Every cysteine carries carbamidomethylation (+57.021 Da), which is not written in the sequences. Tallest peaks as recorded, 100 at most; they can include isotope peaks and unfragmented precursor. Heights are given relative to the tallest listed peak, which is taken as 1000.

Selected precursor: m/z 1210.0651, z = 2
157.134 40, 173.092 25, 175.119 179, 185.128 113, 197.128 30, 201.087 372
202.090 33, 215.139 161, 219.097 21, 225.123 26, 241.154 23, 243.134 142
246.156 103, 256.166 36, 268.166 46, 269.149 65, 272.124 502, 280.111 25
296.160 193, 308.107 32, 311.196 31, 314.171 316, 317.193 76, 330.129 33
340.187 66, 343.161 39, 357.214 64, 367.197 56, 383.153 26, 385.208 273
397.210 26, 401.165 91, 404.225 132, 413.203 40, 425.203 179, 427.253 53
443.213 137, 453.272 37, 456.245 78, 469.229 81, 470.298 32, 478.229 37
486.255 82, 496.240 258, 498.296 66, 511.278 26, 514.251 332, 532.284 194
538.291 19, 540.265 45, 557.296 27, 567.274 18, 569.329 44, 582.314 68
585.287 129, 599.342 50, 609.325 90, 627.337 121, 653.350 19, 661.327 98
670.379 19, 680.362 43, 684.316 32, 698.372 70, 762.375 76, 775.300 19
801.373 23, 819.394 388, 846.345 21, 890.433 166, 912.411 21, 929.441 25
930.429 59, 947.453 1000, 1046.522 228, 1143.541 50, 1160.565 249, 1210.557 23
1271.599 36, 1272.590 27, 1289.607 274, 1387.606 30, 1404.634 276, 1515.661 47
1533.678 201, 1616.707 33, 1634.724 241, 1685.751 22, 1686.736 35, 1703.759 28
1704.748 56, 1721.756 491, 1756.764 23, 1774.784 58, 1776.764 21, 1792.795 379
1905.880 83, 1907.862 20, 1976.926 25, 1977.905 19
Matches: {"EIAEALASTEDENVGAGTEQSAAR": "99%"}
Mods: none; Formula: C97H159N29O43; Theoretical neutral mass: 2418.1147 Da; Matched intensity: 84%; Bonds covered: 22 of 23; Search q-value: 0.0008
Explained peaks: 947.453 y10, 272.124 int. AEA, 1721.756 y17, 819.394 y8, 1792.795 y18, 201.087 int. AE, 514.251 b5, 314.171 b3, 1404.634 y14, 1289.607 y13, 385.208 int. IAEA, 496.240 b5-H2O, 1160.565 y12, 1634.724 y16, 1046.522 y11, 1533.678 y15, 532.284 y5, 296.160 b3-H2O, 175.119 y1, 425.203 b4-H2O, 890.433 y9, 215.139 a2, 243.134 b2, 443.213 b4, 404.225 y4, 627.337 b6, 185.128 int. IA, 246.156 y2, 661.327 y6, 609.325 b6-H2O, 1905.880 y19, 486.255 a5, 762.375 y7, 317.193 y3, 698.372 b7, 930.429 y10-NH3, 1774.784 y18-H2O, 1704.748 y17-H2O iso1, 599.342 a6, 1143.541 y12-NH3, 1515.661 y15-H2O, 680.362 b7-H2O, 157.134 int. IA-CO, 343.161 int. ENV, 1271.599 y13-H2O, 256.166 int. ALA, 202.090 int. AE iso1, 1616.707 y16-H2O, 1387.606 y14-NH3, 1703.759 y17-H2O, 225.123 b2-H2O, 173.092 int. AE-CO, 1976.926 y20, 929.441 y10-H2O, 670.379 a7

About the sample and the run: The study covers Spodoptera frugiperda and Trichoplusia ni. Protein digestion was performed with trypsin. Charge deconvolution was applied to those fragments whose charge was readable.